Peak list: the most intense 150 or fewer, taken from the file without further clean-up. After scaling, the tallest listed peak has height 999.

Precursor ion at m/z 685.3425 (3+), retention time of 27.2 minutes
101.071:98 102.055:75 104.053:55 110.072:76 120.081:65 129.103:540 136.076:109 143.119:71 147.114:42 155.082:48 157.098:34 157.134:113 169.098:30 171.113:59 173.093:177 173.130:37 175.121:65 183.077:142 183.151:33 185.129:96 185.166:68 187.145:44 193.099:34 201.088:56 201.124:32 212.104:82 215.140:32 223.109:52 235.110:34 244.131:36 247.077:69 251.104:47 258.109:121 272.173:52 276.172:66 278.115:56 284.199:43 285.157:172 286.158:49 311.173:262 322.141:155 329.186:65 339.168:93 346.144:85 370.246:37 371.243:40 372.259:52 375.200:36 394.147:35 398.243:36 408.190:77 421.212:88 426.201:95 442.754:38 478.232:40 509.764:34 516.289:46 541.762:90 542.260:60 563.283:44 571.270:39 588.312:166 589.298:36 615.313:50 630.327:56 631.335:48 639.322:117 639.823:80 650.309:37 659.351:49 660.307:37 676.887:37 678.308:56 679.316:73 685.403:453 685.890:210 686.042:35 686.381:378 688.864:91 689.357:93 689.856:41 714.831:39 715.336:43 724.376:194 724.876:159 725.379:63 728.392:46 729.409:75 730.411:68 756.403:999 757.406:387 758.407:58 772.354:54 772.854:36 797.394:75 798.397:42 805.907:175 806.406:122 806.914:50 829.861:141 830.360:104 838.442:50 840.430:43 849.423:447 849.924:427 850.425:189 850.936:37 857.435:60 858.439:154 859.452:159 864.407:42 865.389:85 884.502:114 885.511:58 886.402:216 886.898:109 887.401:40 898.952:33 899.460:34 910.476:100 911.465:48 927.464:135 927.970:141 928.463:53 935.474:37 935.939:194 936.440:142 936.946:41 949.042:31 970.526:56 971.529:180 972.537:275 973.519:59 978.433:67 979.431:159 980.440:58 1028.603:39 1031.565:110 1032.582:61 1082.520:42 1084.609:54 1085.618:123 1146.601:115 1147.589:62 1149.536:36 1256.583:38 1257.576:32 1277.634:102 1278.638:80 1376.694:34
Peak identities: y1 +R 175.121 | y6 588.312 | y7 +A 659.351 | y8 +P 756.403 | y9 +K 884.502 | y9++ 442.754 | y10 +F 1031.565 | y10++ 516.289 | y11 +D 1146.601 | y12 +M 1277.634 | y12++ 639.322 | y13 +V 1376.694 | y13++ 688.864 | y14++ +A 724.376 | y15++ +Y 805.907 | y16++ +S 849.423 | y17++ +V 898.952 | y18++ +G 927.464 | b2 +EA 201.088 | b3 +G 258.109 | b7 678.308 | y15-NH3++ 797.394 | b2-H2O 183.077 | b4-H2O 339.168 | b5-H2O 426.201 | b7-H2O 660.307 | a1 102.055 | a2 173.093 | internal AV-CO 143.119 | internal PA 169.098 | internal AV 171.113 | internal SY-CO 223.109 | internal YA 235.110 | internal GVS 244.131 | internal MD 247.077 | internal SY 251.104 | internal FK 276.172 | internal SYA 322.141 | internal VMD 346.144 | internal MDF 394.147 | internal VSYA 421.212 | imm(M) 104.053 | imm(F) 120.081 | imm(Y) 136.076 | y12++ 13C 639.823 | y14++ 13C 724.876 | y14++ 13C2 725.379 | y8 13C 757.406 | y8 13C2 758.407 | y15++ 13C 806.406 | y15++ 13C2 806.914 | y16++ 13C 849.924 | y16++ 13C2 850.425 | y9 13C 885.511 | y17++ 13C 899.460 | y18++ 13C 927.970 | y18++ 13C2 928.463 | y12 13C 1278.638
Proposed peptides:
#1 EAGVSYAVMDFKPAPASSAR, firm
Mods: none
Chemical formula: C90H140N24O29S
Mass error: +5.7 ppm
Share of listed intensity explained: 47%
Cleavages seen: 14 of 19
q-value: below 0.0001
From protein: Cytidine/deoxycytidylate deaminase family protein (DVU_1202, Q72CT1)
Species: Nitratidesulfovibrio vulgaris
Neutral mass: 2053.006 Da
Stretches of unproven order: E1-A2, P15-A19
Looks chimeric with: VGQILEVEEVPR, 2+, precursor 684.39. Ions: b2 157.098 | y2 272.173 | b3 285.157 | y3 371.243 | b4 398.243 | y6 728.392 | y7 857.435 | y8 970.526

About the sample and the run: Organisms in this study: Nitratidesulfovibrio vulgaris str. Hildenborough and Methanococcus maripaludis S2. The sample: material: whole cells; medium: CCMA medium, anaerobic, 37 °C; time: stationary phase. Enzyme: trypsin. The spectra come from Orbitrap Exploris 480, and fragmentation was by HCD.